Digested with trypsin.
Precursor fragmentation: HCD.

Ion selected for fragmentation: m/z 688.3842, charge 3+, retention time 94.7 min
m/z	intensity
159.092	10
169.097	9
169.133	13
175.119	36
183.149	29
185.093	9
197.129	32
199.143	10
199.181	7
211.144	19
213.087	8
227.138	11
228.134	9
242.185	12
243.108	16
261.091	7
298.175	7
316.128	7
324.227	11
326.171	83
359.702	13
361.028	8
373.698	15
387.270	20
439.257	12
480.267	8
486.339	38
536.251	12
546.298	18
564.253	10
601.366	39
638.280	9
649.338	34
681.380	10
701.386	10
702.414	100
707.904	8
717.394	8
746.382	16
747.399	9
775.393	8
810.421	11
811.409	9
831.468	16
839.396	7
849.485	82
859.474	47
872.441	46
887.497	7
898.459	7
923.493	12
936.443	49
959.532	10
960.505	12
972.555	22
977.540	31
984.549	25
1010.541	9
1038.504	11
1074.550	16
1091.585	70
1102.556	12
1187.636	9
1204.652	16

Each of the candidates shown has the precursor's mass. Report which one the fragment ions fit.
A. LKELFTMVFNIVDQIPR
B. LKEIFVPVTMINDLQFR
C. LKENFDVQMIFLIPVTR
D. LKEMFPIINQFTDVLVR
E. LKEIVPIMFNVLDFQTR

Answer: D
In terms of matched b and y ions, the counts are 2 for A, 2 for B, 2 for C, 17 for D and 2 for E.

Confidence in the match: firm, 99%
Matched peaks: 175.119 y1, 387.270 y3, 486.339 y4, 601.366 y5, 702.414 y6, 849.485 y7, 977.540 y8, 1091.585 y9, 546.298 y9^2, 1204.652 y10, 707.904 y12^2, 242.185 b2, 649.338 b5, 746.382 b6, 373.698 b6^2, 859.474 b7, 972.555 b8, 831.468 y7-18, 959.532 y8-18, 960.505 y8-17, 480.267 y8-18^2, 1074.550 y9-17, 1187.636 y10-17, 183.149 internal PI-28, 211.144 internal PI, 228.134 internal IN, 243.108 internal NQ, 261.091 internal EM, 324.227 internal PII, 536.251 internal KEMF